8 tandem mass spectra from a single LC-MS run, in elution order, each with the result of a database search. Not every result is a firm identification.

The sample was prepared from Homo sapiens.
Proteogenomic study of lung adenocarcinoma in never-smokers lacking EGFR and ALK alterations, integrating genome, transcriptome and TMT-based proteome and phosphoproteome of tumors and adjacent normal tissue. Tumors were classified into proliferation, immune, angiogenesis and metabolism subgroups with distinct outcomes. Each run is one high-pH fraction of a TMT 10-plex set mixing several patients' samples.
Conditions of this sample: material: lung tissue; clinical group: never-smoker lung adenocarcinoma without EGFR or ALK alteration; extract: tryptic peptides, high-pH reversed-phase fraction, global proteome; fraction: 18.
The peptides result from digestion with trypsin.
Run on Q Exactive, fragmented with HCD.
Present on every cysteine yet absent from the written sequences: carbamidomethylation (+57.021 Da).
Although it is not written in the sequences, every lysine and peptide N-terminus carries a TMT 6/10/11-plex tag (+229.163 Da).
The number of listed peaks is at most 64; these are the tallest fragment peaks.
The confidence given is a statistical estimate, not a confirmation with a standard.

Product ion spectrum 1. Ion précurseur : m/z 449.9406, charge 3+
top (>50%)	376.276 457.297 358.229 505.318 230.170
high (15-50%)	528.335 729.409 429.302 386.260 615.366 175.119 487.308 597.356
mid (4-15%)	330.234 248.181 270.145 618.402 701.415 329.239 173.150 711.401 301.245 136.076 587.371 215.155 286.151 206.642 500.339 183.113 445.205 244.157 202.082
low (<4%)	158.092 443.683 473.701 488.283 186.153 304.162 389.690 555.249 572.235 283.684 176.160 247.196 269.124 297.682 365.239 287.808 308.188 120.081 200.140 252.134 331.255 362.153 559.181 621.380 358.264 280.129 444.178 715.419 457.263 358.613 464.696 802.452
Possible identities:
1. QVASNLEK isolated at M+1: secure, 99%
What each peak is: 202.082 [int(SN)] | 230.170 [intact tag] | 244.157 [y(2)-H2O^2+] | 330.234 [a(1)] | 358.229 [b(1)] | 358.264 [y(1)-H2O] | 376.276 [y(1)] | 429.302 [a(2)] | 457.297 [b(2)] | 487.308 [y(2)-H2O] | 500.339 [a(3)] | 505.318 [y(2)] | 528.335 [b(3)] | 587.371 [a(4)] | 597.356 [b(4)-H2O] | 615.366 [b(4)] | 618.402 [y(3)] | 701.415 [a(5)] | 711.401 [b(5)-H2O] | 715.419 [y(4)-NH3] | 729.409 [b(5)] | 802.452 [y(5)-NH3]

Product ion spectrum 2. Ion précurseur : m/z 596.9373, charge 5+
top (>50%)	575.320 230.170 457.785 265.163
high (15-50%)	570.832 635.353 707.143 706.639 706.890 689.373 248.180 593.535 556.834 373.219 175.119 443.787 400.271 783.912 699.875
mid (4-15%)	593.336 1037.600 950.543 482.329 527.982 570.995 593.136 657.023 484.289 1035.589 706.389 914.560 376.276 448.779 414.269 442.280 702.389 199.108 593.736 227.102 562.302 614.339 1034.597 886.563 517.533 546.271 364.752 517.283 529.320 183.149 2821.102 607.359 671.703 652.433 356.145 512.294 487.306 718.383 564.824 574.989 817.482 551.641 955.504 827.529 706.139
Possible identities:
1. RILGSASPEEEQEKPILDRPTR isolated at M+1: probable, 95%
What each peak is: 175.119 [y(1)] | 199.108 [int(PT)] | 227.102 [int(PE)] | 230.170 [intact tag] | 265.163 [y(4)^2+] | 356.145 [int(PEE)] | 373.219 [y(3)] | 414.269 [b(6)^2+] | 442.280 [y(9)^3+] | 448.779 [b(7)-H2O^2+] | 457.785 [b(7)^2+] | 482.329 [b(2)-NH3] | 484.289 [y(8)^2+] | 487.306 [int(EK)] | 512.294 [y(4)-NH3] | 527.982 [y(11)^3+] | 529.320 [y(4)] | 570.832 [b(9)^2+] | 570.995 [y(12)^3+] | 593.136 [p-H2O^5+] | 593.336 [p-NH3^5+] | 593.535 [p-NH3^5+ isotope] | 593.736 [p-NH3^5+ 2nd isotope] | 635.353 [b(10)^2+] | 652.433 [b(4)-NH3] | 657.023 [y(14)^3+] | 671.703 [b(14)^3+] | 689.373 [y(15)^3+] | 699.875 [b(11)^2+] | 718.383 [y(16)^3+] | 827.529 [b(6)] | 886.563 [a(7)] | 914.560 [b(7)] | 950.543 [y(8)-NH3]

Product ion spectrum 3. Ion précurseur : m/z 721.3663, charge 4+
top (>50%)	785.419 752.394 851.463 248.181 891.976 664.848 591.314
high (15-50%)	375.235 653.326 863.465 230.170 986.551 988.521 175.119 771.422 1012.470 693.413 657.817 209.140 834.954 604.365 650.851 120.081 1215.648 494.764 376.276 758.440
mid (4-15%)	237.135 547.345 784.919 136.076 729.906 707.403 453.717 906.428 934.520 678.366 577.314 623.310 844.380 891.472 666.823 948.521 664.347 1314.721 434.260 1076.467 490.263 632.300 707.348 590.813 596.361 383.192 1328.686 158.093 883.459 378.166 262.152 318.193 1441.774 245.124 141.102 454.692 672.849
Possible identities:
1. HTHEGDPLESVVFIYSM[+15.9949]PGYK isolated at M+2: uncertain, 60%
2. another sequence or form: uncertain, 40%
What each peak is: 120.081 [immonium F] | 136.076 [immonium Y] | 230.170 [intact tag] | 376.276 [y(1)] | 453.717 [b(6)^2+] | 596.361 [y(3)] | 623.310 [b(9)^2+] | 657.817 [b(10)-H2O^2+] | 666.823 [b(10)^2+] | 693.413 [y(4)] | 707.348 [b(11)-H2O^2+] | 906.428 [b(6)]

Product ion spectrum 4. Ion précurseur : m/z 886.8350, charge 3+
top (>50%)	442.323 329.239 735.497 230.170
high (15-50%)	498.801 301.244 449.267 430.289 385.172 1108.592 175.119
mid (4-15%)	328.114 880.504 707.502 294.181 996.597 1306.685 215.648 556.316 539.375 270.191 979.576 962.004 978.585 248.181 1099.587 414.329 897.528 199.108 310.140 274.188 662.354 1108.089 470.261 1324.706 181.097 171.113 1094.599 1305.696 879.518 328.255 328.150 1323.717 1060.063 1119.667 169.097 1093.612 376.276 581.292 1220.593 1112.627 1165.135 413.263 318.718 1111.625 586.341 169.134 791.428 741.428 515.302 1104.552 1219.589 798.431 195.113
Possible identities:
1. VLPPVPTEGLTPDDVPALADRVR isolated at M+2: secure, 99%
What each peak is: 169.097 [int(PA)] | 171.113 [int(GL)] | 175.119 [y(1)] | 181.097 [int(PT-H2O)] | 195.113 [int(PP)] | 199.108 [int(PT)] | 215.648 [y(3)^2+] | 230.170 [intact tag] | 274.188 [y(2)] | 294.181 [int(PPV)] | 301.244 [a(1)] | 310.140 [int(PTE-H2O)] | 328.114 [int(PDD)] | 328.150 [int(PTE)] | 329.239 [b(1)] | 385.172 [int(PTEG)] | 413.263 [y(3)-NH3] | 414.329 [a(2)] | 430.289 [y(3)] | 442.323 [b(2)] | 449.267 [y(8)^2+] | 498.801 [y(9)^2+] | 539.375 [b(3)] | 556.316 [y(10)^2+] | 581.292 [int(PVPTEG)] | 662.354 [y(12)^2+] | 707.502 [a(5)] | 735.497 [b(5)] | 879.518 [y(8)-H2O] | 897.528 [y(8)] | 978.585 [y(9)-H2O] | 979.576 [y(9)-NH3] | 996.597 [y(9)] | 1093.612 [y(10)-H2O] | 1094.599 [y(10)-NH3] | 1099.587 [y(21)-NH3^2+] | 1108.089 [y(21)^2+] | 1108.592 [y(21)^2+ isotope] | 1111.625 [y(10)] | 1112.627 [y(10) isotope] | 1119.667 [b(9)] | 1305.696 [y(12)-H2O] | 1306.685 [y(12)-NH3]

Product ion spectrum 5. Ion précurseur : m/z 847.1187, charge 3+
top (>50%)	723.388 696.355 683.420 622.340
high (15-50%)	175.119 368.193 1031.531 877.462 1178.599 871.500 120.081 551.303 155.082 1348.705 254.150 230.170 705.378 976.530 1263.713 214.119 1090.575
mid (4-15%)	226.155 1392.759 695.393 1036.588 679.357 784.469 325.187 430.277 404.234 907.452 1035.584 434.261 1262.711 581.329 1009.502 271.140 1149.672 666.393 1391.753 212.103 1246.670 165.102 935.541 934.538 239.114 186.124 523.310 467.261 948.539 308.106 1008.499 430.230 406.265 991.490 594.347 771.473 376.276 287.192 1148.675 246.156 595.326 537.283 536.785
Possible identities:
1. SSFATPGVNVGLFCSTPGVALAR isolated at M+2: secure, 99%
What each peak is: 120.081 [immonium F] | 155.082 [int(PG)] | 175.119 [y(1)] | 186.124 [int(VN-CO)] | 214.119 [int(VN)] | 230.170 [intact tag] | 246.156 [y(2)] | 254.150 [int(PGV)] | 271.140 [int(GVN)] | 308.106 [int(FC)] | 325.187 [int(PGVA)] | 368.193 [int(PGVN)] | 404.234 [b(2)] | 430.277 [y(4)] | 467.261 [int(PGVNV)] | 523.310 [a(3)] | 551.303 [b(3)] | 594.347 [a(4)] | 622.340 [b(4)] | 666.393 [y(7)-NH3] | 683.420 [y(7)] | 695.393 [a(5)] | 705.378 [b(5)-H2O] | 723.388 [b(5)] | 784.469 [y(8)] | 871.500 [y(9)] | 877.462 [b(7)] | 948.539 [a(8)] | 976.530 [b(8)] | 1031.531 [y(10)] | 1090.575 [b(9)] | 1178.599 [y(11)] | 1246.670 [b(11)] | 1348.705 [y(13)]

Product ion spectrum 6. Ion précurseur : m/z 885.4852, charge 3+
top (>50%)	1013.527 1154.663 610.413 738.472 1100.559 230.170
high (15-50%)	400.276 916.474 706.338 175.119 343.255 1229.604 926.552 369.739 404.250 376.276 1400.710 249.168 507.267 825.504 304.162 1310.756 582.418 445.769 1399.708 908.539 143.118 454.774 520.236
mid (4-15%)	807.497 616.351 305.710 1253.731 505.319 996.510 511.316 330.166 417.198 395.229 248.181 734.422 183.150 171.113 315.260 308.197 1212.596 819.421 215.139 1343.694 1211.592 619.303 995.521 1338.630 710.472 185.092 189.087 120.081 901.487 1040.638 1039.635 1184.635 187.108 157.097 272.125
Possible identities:
1. IGPLQSTLDVGLESPPLSVSEER isolated at M+2: secure, 99%
What each peak is: 143.118 [int(GL-CO)] | 157.097 [int(VG)] | 171.113 [int(GL)] | 175.119 [y(1)] | 185.092 [int(SP)] | 187.108 [int(SV)] | 189.087 [int(ST)] | 215.139 [int(TL)] | 230.170 [intact tag] | 272.125 [int(DVG)] | 304.162 [y(2)] | 308.197 [int(PPL)] | 315.260 [a(1)] | 330.166 [int(TLD)] | 343.255 [b(1)] | 395.229 [int(SPPL)] | 400.276 [b(2)] | 417.198 [int(STLD)] | 507.267 [y(9)^2+] | 520.236 [y(4)] | 582.418 [a(4)] | 610.413 [b(4)] | 619.303 [y(5)] | 706.338 [y(6)] | 710.472 [a(5)] | 738.472 [b(5)] | 807.497 [b(6)-H2O] | 819.421 [y(7)] | 825.504 [b(6)] | 908.539 [b(7)-H2O] | 916.474 [y(8)] | 926.552 [b(7)] | 995.521 [y(9)-H2O] | 996.510 [y(9)-NH3] | 1013.527 [y(9)] | 1039.635 [b(8)] | 1040.638 [b(8) isotope] | 1100.559 [y(10)] | 1154.663 [b(9)] | 1211.592 [y(11)-H2O] | 1212.596 [y(11)-H2O isotope] | 1229.604 [y(11)] | 1253.731 [b(10)] | 1310.756 [b(11)] | 1399.708 [y(13)] | 1400.710 [y(13) isotope]

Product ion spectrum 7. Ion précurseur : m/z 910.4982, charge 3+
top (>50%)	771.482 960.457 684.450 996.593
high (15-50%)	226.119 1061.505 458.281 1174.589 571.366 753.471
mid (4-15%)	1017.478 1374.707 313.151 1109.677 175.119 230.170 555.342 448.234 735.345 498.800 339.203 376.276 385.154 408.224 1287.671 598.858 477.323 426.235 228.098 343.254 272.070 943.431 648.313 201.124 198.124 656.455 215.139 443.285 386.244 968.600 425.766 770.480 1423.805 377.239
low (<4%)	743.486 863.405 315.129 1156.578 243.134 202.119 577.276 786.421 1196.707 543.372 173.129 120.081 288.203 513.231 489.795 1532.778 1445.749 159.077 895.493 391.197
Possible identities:
1. LDIISPQLSSASLLTPQSAECLR isolated at M+1: secure, 99%
What each peak is: 159.077 [int(SA)] | 173.129 [int(IS-CO)] | 175.119 [y(1)] | 198.124 [int(PQ-CO)] | 201.124 [int(IS)] | 215.139 [int(LT)] | 226.119 [int(PQ)] | 230.170 [intact tag] | 288.203 [y(2)] | 313.151 [int(SPQ)] | 339.203 [int(PQL)] | 343.254 [b(1)] | 426.235 [int(ISPQ)] | 448.234 [y(3)] | 458.281 [b(2)] | 513.231 [int(PQSAE)] | 543.372 [a(3)] | 571.366 [b(3)] | 577.276 [y(4)] | 648.313 [y(5)] | 656.455 [a(4)] | 684.450 [b(4)] | 735.345 [y(6)] | 743.486 [a(5)] | 753.471 [b(5)-H2O] | 771.482 [b(5)] | 863.405 [y(7)] | 943.431 [y(8)-NH3] | 960.457 [y(8)] | 968.600 [a(7)] | 996.593 [b(7)] | 1061.505 [y(9)] | 1109.677 [b(8)] | 1156.578 [y(10)-H2O] | 1174.589 [y(10)] | 1196.707 [b(9)] | 1287.671 [y(11)] | 1374.707 [y(12)] | 1423.805 [b(12)-H2O] | 1445.749 [y(13)] | 1532.778 [y(14)]

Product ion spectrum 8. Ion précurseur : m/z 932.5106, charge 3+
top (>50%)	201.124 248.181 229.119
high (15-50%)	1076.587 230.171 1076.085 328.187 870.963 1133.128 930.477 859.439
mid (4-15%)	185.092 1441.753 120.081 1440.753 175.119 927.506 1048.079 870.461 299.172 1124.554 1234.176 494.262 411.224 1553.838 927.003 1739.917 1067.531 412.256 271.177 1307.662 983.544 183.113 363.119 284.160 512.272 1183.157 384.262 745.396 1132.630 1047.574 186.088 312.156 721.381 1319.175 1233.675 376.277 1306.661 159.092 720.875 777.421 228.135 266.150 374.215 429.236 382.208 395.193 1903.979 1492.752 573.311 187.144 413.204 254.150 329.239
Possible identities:
1. DLVTTLGGALLWLSGHAGTQAQGAAR isolated at M+2: probable, 85%
2. another sequence or form: outside chance, 15%
What each peak is: 159.092 [immonium W] | 175.119 [y(1)] | 230.171 [intact tag] | 374.215 [y(4)] | 573.311 [y(6)] | 859.439 [y(9)] | 930.477 [y(10)] | 1067.531 [y(11)] | 1124.554 [y(12)] | 1306.661 [y(14)-H2O] | 1307.662 [y(14)-H2O isotope] | 1492.752 [y(15)-H2O] | 1903.979 [y(20)-H2O]